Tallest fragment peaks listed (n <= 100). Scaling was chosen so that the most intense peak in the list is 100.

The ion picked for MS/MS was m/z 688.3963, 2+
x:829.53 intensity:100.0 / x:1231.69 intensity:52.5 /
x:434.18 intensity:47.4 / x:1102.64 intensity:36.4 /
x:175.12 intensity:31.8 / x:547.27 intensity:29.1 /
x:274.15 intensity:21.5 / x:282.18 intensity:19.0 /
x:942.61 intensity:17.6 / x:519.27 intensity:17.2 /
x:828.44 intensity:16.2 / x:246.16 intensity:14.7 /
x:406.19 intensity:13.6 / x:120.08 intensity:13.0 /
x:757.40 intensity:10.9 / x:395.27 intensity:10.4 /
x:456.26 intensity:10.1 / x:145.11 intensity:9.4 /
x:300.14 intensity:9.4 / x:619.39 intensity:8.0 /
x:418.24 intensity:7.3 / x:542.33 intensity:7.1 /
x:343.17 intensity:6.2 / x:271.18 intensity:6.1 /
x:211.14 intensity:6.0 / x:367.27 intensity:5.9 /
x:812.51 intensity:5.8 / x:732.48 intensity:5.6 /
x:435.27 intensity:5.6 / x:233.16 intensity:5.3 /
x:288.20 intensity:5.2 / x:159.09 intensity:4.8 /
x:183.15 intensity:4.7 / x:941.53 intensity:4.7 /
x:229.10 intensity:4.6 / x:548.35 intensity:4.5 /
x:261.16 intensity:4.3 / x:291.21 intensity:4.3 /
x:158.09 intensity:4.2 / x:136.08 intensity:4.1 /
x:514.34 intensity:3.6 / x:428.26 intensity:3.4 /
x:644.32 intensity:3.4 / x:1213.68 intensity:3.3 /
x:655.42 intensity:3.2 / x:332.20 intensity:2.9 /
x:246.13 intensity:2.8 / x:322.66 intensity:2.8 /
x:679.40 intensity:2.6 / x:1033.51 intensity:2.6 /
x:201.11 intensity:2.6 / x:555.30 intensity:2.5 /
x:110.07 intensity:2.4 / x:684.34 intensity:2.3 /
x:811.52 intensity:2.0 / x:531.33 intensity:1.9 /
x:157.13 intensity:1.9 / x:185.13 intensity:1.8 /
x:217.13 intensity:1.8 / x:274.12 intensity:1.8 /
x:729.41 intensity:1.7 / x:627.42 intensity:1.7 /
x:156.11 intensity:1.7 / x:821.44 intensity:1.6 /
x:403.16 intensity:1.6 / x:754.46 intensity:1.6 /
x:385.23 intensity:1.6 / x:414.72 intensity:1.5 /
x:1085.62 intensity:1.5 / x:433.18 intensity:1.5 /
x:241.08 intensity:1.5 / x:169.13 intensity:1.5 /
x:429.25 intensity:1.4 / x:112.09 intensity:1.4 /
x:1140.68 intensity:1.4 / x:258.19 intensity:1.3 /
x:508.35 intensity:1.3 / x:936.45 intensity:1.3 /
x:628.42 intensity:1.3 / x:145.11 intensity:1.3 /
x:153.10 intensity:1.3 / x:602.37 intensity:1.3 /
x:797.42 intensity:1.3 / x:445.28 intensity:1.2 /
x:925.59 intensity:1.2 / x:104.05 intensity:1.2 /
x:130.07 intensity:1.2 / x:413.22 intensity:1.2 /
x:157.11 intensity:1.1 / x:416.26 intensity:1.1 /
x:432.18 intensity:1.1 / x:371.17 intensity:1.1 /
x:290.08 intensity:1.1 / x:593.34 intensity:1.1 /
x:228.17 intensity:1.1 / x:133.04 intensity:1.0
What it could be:
1) [iTRAQ4plex]-EC[Carbamidomethyl]LPLAIFLR: 99%
Modified residues: an iTRAQ 4-plex tag on the N-terminus and carbamidomethylation on C2; Molecular formula: C61[13C]3H106N15[15N]O15S; Theoretical neutral mass: 1374.7815 Da; Explained intensity: 76%; Backbone bonds with an ion: 9 of 9; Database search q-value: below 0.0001; Measured neutral mass: 1374.778 Da
Peaks accounted for: 829.53 [y7]; 434.18 [b2]; 1102.64 [y9]; 175.12 [y1]; 547.27 [b3]; 274.15 [b1]; 282.18 [int PLA]; 942.61 [y8]; 519.27 [a3]; 828.44 [b6]; 246.16 [a1]; 406.19 [a2]; 120.08 [F immonium]; 757.40 [b5]; 395.27 [int LPLA]; 145.11 [cleaved tag]; 619.39 [y5]; 418.24 [y3-NH3]; 542.33 [int PLAIF]; 271.18 [y2-NH3]; 211.14 [int LP]; 812.51 [y7-NH3]; 732.48 [y6]; 435.27 [y3]; 233.16 [int IF-CO]; 288.20 [y2]; 183.15 [int LP-CO]; 941.53 [b7]; 548.35 [y4]; 261.16 [int IF]; 158.09 [y1-NH3]; 644.32 [b4]; 655.42 [int PLAIFL]; 332.20 [int AIF]; 246.13 [int C[Carbamidomethyl]L-CO]; 679.40 [prec-H2O^2+]; 531.33 [y4-NH3]; 157.13 [int LA-CO]; 185.13 [int LA]; 274.12 [int C[Carbamidomethyl]L]; 729.41 [a5]; 1085.62 [y9-NH3]; 112.09 [R-NH3 immonium]; 602.37 [y5-NH3]; 445.28 [int LAIF]; 925.59 [y8-NH3]; 157.11 [y1-H2O]; 371.17 [int C[Carbamidomethyl]LP]; 133.04 [C(cam) immonium]

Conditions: organism=Mus musculus. Sample conditions: material: sperm; itraq mix: Cmtm4 knockout and wild type. Protease: trypsin. Instrument: Q Exactive.